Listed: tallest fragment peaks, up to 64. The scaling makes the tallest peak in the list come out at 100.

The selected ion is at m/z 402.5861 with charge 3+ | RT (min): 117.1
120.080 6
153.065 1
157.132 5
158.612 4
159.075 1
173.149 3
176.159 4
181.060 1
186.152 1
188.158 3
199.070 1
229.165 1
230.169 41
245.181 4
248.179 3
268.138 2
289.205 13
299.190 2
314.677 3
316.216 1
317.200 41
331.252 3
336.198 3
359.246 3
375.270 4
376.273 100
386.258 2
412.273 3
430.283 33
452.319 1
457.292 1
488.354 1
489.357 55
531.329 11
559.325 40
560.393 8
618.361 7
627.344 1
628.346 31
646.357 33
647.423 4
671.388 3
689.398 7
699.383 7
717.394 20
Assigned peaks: int SA (159.075) | tag ion (230.169) | y2^2 (245.181) | a1 (289.205) | b1 (317.200) | y1-NH3 (359.246) | y1 (376.273) | b2-H2O (412.273) | b2 (430.283) | y2 (489.357) | a3 (531.329) | b3 (559.325) | y3 (560.393) | a4 (618.361) | b4-H2O (628.346) | b4 (646.357) | y4 (647.423) | a5 (689.398) | b5-H2O (699.383) | b5 (717.394)
Leading candidate: [TMT6plex]-SLESALK[TMT6plex]
Confidence: 0.99
Mods: a TMT 6/10/11-plex tag on the N-terminus and a TMT 6/10/11-plex tag on K7; Chemical formula: C48[13C]8H98N10[15N]2O16; Monoisotopic mass: 1204.7433 Da; Intensity explained: 88%; Cleavages seen: 6 of 6; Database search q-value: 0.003; Order not fixed by the main ion series: none

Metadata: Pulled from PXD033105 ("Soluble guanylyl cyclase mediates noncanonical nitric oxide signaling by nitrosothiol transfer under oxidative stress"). The study covers Mus musculus and Rattus norvegicus. Digestion protease: trypsin. The mass spectrometer was Q Exactive HF.